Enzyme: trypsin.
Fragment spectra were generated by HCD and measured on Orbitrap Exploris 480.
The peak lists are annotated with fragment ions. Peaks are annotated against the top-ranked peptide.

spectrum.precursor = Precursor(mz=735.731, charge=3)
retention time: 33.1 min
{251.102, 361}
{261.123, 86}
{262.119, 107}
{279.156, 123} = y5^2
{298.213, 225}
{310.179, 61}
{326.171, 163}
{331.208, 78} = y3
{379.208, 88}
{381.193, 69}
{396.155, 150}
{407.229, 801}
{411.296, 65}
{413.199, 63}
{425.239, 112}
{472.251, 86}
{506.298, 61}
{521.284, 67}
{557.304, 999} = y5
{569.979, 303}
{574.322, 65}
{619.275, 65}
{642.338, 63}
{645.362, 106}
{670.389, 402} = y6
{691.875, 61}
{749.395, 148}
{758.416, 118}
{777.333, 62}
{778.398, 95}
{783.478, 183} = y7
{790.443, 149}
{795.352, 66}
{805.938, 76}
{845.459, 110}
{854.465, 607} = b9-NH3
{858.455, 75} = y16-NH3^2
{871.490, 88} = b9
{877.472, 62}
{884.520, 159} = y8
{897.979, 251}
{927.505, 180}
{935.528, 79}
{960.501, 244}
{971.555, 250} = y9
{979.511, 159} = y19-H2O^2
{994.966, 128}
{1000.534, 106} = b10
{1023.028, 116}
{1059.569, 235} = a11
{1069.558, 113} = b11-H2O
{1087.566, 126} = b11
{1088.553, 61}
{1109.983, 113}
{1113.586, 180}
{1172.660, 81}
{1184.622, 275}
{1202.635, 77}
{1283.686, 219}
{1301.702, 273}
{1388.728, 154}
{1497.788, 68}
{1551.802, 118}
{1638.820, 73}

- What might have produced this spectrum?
  #1 KTGVSVEGIESFSTLIPEGVR (confidence 99%)
Probably co-isolated: YSYSPLDVVAWHGNLVPYK, 3+, precursor 736.71. Ions: 251.102 b2, 310.179 y2, 407.229 y3, 506.298 y4, 790.443 y7, 927.505 y8, 1113.586 y9, 1184.622 y10, 1283.686 y11, 1497.788 y13